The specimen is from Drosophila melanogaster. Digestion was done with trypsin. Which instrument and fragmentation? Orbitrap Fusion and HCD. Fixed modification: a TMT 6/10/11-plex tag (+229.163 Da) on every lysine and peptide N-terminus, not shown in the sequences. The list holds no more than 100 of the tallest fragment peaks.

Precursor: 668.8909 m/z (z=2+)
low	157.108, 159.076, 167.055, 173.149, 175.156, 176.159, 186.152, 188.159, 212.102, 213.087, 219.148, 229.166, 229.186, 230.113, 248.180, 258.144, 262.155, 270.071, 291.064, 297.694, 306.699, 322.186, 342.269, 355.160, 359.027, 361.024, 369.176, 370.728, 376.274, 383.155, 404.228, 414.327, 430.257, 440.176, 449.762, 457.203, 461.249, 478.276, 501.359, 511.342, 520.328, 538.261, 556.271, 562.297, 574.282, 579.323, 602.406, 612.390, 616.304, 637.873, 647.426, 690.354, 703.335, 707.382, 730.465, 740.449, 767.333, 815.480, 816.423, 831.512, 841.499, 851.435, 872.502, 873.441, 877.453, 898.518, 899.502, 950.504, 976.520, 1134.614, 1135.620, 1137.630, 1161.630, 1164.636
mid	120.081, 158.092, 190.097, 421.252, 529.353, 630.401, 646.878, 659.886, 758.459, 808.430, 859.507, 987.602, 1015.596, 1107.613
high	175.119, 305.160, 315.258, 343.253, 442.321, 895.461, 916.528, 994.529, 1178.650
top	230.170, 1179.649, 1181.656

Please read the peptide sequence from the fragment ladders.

Charge 2+ and m/z 668.8909 put the neutral mass of the precursor at 1335.767 Da.

y-ion ladder, read starting at the C-terminus, from H2O plus a proton (19.018):
y1 175.119: +156.101 = R
y2 322.186: +147.067 = F
y3 421.252: +99.066 = V
y4 478.276: +57.024 = G
y5 579.323: +101.047 = T
y6 707.382: +128.059 = Q
y7 808.430: +101.048 = T
y8 895.461: +87.031 = S
y9 994.529: +99.068 = V
From the end of the y ladder to the whole peptide (MH+): 342.25 = L/I with the terminal +229.16

In the b series, reading runs from the N-terminus and begins at a proton (1.007):
b1 343.253: +342.246 = L/I with the terminal +229.16
b2 442.321: +99.068 = V
b3 529.353: +87.032 = S
b4 630.401: +101.048 = T
b5 758.459: +128.058 = Q
b6 859.507: +101.048 = T
b7 916.528: +57.021 = G
b8 1015.596: +99.068 = V
Between the last b ion and the whole peptide (MH+ - H2O): 303.17 = a mass that would fit F + R

The matched peptide is LVSTQTGVFR, calculated mass 1335.771 Da. Caveat: nothing in these steps tells L from I.

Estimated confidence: 0.99
Fragment matches: 120.081 is immonium F, 157.108 is y1-H2O, 158.092 is y1-NH3, 159.076 is int TG, 175.119 is y1, 212.102 is int TQ-H2O, 230.113 is int TQ, 230.170 is whole tag, 258.144 is int TGV, 305.160 is y2-NH3, 315.258 is a1, 322.186 is y2, 343.253 is b1, 404.228 is y3-NH3, 414.327 is a2, 421.252 is y3, 442.321 is b2, 461.249 is y4-NH3, 478.276 is y4, 501.359 is a3, 511.342 is b3-H2O, 529.353 is b3, 562.297 is y5-NH3, 579.323 is y5, 602.406 is a4, 612.390 is b4-H2O, 630.401 is b4, 659.886 is parent-H2O(2+), 690.354 is y6-NH3, 707.382 is y6, 730.465 is a5, 740.449 is b5-H2O, 758.459 is b5, 808.430 is y7, 831.512 is a6, 841.499 is b6-H2O, 859.507 is b6, 877.453 is y8-H2O, 895.461 is y8, 898.518 is b7-H2O, 899.502 is b7-NH3, 916.528 is b7, 976.520 is y9-H2O, 987.602 is a8, 994.529 is y9, 1015.596 is b8